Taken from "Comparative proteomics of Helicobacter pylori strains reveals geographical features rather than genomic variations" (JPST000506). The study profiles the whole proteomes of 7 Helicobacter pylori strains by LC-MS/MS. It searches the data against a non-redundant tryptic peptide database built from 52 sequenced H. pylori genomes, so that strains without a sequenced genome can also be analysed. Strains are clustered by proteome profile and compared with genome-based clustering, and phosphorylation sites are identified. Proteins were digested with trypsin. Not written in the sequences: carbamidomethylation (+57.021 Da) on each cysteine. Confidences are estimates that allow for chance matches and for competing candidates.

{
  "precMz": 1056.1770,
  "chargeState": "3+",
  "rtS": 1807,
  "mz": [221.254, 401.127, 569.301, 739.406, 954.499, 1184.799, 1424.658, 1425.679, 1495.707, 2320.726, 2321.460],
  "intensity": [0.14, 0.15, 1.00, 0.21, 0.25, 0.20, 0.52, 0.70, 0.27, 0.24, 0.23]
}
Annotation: 1424.658: y12, 1495.707: y13, 954.499: b9
Interpretation: RLLEGDNGVNTGGM[Oxidation]GAIAPANFFSNELEEK
Match confidence: 60%